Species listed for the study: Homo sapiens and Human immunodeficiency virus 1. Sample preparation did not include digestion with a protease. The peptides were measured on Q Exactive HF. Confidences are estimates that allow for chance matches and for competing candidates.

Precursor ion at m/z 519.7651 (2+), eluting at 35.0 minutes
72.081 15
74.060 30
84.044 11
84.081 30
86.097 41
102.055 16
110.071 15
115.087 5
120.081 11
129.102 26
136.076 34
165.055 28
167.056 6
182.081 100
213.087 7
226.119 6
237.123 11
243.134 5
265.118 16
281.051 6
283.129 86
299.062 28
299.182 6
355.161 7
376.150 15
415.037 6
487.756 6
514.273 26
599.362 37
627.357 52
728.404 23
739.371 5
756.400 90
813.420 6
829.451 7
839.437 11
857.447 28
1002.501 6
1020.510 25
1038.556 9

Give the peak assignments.
y1 182.081 | y2 283.129 | b3 299.182 | b5 514.273 | b6 627.357 | b7 756.400 | b8 857.447 | y2-H2O 265.118 | b7-NH3 739.371 | b8-H2O 839.437 | a2 115.087 | a6 599.362 | a7 728.404 | a8 829.451 | internal-LE 243.134 | imm. T 74.060 | imm. E-H2O 84.044 | imm. L/I 86.097 | imm. E 102.055 | imm. Y 136.076

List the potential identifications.
* AARSQLETY - 99%

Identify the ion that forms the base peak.
m/z 182.081 represents y1, namely the last residue (Y), charge 1+.

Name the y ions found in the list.
y1 and y2.

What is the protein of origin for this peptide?
Protein Hook homolog 3 (HOOK3, Q86VS8, Homo sapiens), residues 363 to 371.